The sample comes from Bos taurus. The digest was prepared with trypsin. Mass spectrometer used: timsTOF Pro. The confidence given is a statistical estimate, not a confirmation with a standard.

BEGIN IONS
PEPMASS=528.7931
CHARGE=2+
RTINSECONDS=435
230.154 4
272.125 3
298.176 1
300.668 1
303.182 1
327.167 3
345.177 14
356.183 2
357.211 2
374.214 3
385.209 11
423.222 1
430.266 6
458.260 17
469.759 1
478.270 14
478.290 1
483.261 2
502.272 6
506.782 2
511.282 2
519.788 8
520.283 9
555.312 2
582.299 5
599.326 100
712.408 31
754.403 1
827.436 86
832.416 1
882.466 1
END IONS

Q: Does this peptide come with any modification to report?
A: Negative.

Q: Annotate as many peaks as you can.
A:
- 374.214: y3 +AQR
- 502.272: y4 +Q
- 599.326: y5 +P
- 712.408: y6 +L
- 827.436: y7 +D
- 478.270: y8 2+ +K
- 345.177: b3 +TKD
- 458.260: b4 +L
- 555.312: b5 +P
- 754.403: b7 +QA
- 882.466: b8 +Q
- 582.299: y5-NH3
- 469.759: y8-NH3 2+
- 327.167: b3-H2O
- 430.266: a4
- 519.788: p-H2O 2+
- 520.283: p-NH3 2+
- 357.211: int. KDL

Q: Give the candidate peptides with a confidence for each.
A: TKDLPQAQR
Conf.: 99%

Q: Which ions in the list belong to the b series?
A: b3, b4, b5, b7 and b8.

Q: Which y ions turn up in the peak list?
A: y3, y4, y5, y6, y7 and y8.